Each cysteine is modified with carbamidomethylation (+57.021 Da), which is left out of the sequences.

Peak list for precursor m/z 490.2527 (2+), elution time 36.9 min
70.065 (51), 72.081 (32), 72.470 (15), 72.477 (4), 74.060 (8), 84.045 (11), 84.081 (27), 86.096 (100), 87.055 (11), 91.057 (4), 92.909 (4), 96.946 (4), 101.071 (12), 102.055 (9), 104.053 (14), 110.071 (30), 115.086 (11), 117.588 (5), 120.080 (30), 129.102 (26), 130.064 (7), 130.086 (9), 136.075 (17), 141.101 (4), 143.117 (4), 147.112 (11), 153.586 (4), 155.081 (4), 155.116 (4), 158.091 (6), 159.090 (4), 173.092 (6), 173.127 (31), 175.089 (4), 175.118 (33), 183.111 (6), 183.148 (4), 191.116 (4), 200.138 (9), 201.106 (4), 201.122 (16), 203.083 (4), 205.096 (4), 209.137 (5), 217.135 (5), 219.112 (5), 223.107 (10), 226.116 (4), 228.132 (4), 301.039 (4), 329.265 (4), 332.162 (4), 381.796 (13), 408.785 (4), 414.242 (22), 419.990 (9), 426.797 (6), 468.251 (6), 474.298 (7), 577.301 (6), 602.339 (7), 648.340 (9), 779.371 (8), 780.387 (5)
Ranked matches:
1) SLMAYPAAR, 99%
Modifications: none | Elemental formula: C43H70N12O12S | Theoretical neutral mass: 978.4957 Da | Precursor error: -4.9 ppm | Bond coverage: 5 of 8 | Source protein: Orotate phosphoribosyltransferase (pyrE, A0A0K2G6V4) | Protein's organism: Nitrospira moscoviensis | Precursor neutral mass: 978.491 Da
Explained peaks:
* 175.118 = y1
* 414.242 = y4
* 577.301 = y5
* 648.340 = y6
* 779.371 = y7
* 201.122 = b2
* 332.162 = b3
* 158.091 = y1-17
* 183.111 = b2-18
* 173.127 = a2
* 175.089 = internal MA-28
* 203.083 = internal MA
* 70.065 = P immonium
* 86.096 = L/I immonium
* 104.053 = M immonium
* 136.075 = Y immonium

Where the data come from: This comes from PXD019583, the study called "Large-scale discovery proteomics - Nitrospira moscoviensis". The sample was obtained from Nitrospira moscoviensis. Sample details: run type: fraction series; strain: M-1; genome: NZ_CP011801.1; material: cells; medium: NOB mineral salts medium with nitrite; setting: membrane bioreactor, steady state; extract: soluble protein fraction, high pH reversed-phase fractionated; fraction: high pH fraction 4. Cleaved with trypsin. MS instrument: Q Exactive.